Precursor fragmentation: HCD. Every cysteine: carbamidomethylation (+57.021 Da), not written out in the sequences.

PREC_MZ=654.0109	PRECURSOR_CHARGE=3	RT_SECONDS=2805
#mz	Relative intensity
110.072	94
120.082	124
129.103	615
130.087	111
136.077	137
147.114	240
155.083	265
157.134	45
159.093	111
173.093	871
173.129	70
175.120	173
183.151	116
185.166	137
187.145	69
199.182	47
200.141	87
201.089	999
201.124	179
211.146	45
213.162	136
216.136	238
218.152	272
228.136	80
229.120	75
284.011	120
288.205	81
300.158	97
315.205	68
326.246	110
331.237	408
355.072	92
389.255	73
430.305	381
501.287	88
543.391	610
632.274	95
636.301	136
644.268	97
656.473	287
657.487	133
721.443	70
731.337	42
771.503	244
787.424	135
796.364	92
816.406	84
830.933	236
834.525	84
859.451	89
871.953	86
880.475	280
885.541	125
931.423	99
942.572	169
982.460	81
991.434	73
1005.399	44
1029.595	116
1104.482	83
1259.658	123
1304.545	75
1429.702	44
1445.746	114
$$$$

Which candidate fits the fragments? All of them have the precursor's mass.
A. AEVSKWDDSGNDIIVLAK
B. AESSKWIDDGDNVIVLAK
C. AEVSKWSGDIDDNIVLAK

A: AEVSKWDDSGNDIIVLAK.

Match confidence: 0.99
Fragment annotation: y1-H2O at 129.103, y1-NH3 at 130.087, y1 at 147.114, immonium W at 159.093, a2 at 173.093, internal IV-CO at 185.166, y2-H2O at 200.141, b2 at 201.089, y2-NH3 at 201.124, internal IV at 213.162, internal SK at 216.136, y2 at 218.152, internal EV at 229.120, b3 at 300.158, internal VSK at 315.205, internal IIV at 326.246, y3 at 331.237, y4 at 430.305, internal VSKW at 501.287, y5 at 543.391, b12-NH3++ at 644.268, y6 at 656.473, y7 at 771.503, y14++ at 787.424, y15++ at 830.933, y16-NH3++ at 871.953, y16++ at 880.475, y8 at 885.541, b8 at 931.423, y9 at 942.572, y10 at 1029.595, y12 at 1259.658, b12 at 1304.545, y13 at 1445.746